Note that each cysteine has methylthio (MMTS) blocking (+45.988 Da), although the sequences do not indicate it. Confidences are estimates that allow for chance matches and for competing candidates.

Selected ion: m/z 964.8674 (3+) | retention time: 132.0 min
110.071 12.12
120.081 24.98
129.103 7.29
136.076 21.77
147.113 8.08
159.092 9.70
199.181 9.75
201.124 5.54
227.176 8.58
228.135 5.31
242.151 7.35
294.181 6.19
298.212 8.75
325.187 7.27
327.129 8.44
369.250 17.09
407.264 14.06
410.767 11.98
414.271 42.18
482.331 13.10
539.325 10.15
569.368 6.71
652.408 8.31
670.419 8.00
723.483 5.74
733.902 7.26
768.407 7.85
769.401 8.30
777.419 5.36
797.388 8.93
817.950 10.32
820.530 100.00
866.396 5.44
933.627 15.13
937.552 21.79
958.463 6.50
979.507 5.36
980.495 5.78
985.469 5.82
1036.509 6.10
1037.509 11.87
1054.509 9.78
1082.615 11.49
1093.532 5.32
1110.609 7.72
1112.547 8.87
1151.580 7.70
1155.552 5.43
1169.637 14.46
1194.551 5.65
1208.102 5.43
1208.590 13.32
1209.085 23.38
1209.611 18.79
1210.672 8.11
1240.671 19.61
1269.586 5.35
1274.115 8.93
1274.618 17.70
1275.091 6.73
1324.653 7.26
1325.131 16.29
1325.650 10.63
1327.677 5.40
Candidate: LIAALSTPSQQVQESVASCLPPLVPAVK
Posterior probability: 0.90
Elemental formula: C128H218N32O39S2
Calculated monoisotopic mass: 2891.5500 Da
Precursor error: +10.5 ppm
Matched intensity: 47%
Bonds covered: 15 of 27
Precursor neutral mass: 2891.580 Da
Stretches of unproven order: P8-Q11, V12-V16, P22-V24, P25-V27
Peak identities:
129.103 → y1-H2O
147.113 → y1
199.181 → a2
201.124 → LS internal
227.176 → b2
228.135 → QV internal
298.212 → b3
369.250 → b4
407.264 → PPLV internal
410.767 → y8++
414.271 → y4
482.331 → b5
569.368 → b6
652.408 → b7-H2O
670.419 → b7
723.483 → y7
769.401 → y15-H2O++
820.530 → y8
933.627 → y9
1082.615 → y10
1110.609 → b11
1169.637 → y11
1240.671 → y12

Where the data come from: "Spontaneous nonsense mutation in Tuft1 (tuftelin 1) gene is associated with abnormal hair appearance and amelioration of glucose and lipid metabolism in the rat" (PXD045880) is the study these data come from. Sample from Rattus norvegicus. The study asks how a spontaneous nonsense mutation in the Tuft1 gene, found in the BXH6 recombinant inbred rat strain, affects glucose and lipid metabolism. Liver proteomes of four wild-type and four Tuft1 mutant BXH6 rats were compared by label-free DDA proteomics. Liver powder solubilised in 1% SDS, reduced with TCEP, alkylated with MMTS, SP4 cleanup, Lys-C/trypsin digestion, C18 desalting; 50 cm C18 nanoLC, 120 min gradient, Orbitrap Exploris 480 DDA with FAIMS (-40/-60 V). Sample conditions: strain: BXH6 recombinant inbred; material: liver; genotype: wild type. Peptides were produced with trypsin as the protease. Data were collected with HCD fragmentation on Orbitrap Exploris 480.